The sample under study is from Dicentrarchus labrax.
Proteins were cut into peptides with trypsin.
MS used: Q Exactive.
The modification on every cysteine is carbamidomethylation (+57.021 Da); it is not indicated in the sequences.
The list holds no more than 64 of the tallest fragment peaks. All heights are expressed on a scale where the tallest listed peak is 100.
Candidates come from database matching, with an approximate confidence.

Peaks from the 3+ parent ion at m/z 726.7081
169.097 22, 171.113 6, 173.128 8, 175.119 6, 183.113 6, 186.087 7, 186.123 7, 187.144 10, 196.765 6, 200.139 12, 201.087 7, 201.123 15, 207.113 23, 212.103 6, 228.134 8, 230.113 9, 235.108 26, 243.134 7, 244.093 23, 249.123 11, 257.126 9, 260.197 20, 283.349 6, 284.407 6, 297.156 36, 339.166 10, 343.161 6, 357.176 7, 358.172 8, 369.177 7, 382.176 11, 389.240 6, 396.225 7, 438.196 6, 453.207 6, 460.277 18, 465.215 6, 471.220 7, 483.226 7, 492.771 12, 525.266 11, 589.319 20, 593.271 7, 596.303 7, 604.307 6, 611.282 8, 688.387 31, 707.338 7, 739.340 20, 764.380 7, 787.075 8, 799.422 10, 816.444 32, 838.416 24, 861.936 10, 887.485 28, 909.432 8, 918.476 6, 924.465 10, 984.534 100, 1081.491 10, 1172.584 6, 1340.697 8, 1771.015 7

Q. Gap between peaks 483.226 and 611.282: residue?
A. It works out to 128.056, which fits glutamine (Q) (residue mass 128.059).

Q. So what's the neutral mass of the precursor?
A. The value is 2177.102 Da, the product of (m/z − 1.00728) and 3.

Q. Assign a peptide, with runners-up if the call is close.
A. AYFTQQVGADLPAQVEAELK
How sure: near certain
Runners-up: n/a

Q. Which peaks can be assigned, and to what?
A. internal PA at 169.097, internal QV-CO at 200.139, internal EA at 201.087, a2 at 207.113, internal TQ-H2O at 212.103, internal QV at 228.134, internal TQ at 230.113, b2 at 235.108, internal EL at 243.134, internal GAD at 244.093, internal FT at 249.123, internal QQ at 257.126, y2 at 260.197, internal PAQ at 297.156, internal QVE-H2O at 339.166, internal VGAD at 343.161, internal QVE at 357.176, internal TQQ at 358.172, b3 at 382.176, y3 at 389.240, internal PAQV at 396.225, y4 at 460.277, b4-H2O at 465.215, b4 at 483.226, y9++ at 492.771, internal PAQVE at 525.266, y5 at 589.319, b5-H2O at 593.271, internal PAQVEA at 596.303, b5 at 611.282, y6 at 688.387, b6 at 739.340, y7-NH3 at 799.422, y7 at 816.444, b7 at 838.416, y8 at 887.485, y9 at 984.534, b10 at 1081.491, y13 at 1340.697